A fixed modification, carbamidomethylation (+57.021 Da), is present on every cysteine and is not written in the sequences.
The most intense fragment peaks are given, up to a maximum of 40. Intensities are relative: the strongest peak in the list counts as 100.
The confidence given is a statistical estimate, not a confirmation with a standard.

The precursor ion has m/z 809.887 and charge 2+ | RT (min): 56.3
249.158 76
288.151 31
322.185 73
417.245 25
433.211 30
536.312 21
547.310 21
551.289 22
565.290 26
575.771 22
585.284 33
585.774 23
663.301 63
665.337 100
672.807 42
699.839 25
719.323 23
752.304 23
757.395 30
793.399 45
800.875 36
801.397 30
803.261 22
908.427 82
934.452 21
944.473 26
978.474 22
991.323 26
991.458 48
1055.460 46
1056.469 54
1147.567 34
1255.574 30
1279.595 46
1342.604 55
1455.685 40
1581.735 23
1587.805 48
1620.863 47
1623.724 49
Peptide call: YISSLM(+15.99)DQNTQFR
Estimated probability: 90%
Elemental formula: C69H107N19O24S
Theoretical neutral mass: 1617.7457 Da
Share of listed intensity explained: 53%
Cleavages seen: 9 of 12
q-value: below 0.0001
Protein: Probable coatomer subunit gamma (sec21, P87140)
Protein positions: 256-268
Protein's organism: Schizosaccharomyces pombe
Stretches of unproven order: S4-L5, T10-Q11, F12-R13
Peak labels:
249.158 76 a2
288.151 31 unknown
322.185 73 y2
417.245 25 unknown
433.211 30 b4-H2O
536.312 21 unknown
547.310 21 unknown
551.289 22 y4
565.290 26 unknown
575.771 22 y9-H2O(2+)
585.284 33 unknown
585.774 23 unknown
663.301 63 y11-NH3(2+)
665.337 100 y5
672.807 42 unknown
699.839 25 unknown
719.323 23 unknown
752.304 23 unknown
757.395 30 unknown
793.399 45 y6
800.875 36 precursor-H2O(2+)
801.397 30 unknown
803.261 22 unknown
908.427 82 y7
934.452 21 unknown
944.473 26 unknown
978.474 22 unknown
991.323 26 unknown
991.458 48 y8-CH4SO
1055.460 46 y8
1056.469 54 y8 isotope
1147.567 34 unknown
1255.574 30 y10
1279.595 46 unknown
1342.604 55 y11
1455.685 40 y12
1581.735 23 unknown
1587.805 48 unknown
1620.863 47 unknown
1623.724 49 unknown

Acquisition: Sampled organism(s): Schizosaccharomyces pombe 927. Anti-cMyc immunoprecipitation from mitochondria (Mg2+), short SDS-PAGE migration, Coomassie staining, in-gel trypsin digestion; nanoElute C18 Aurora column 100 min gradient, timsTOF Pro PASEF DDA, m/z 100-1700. Recorded for this sample: material: mitochondria; extract: anti-cMyc immunoprecipitate. Proteins were proteolysed with trypsin. Acquisition was done on timsTOF Pro.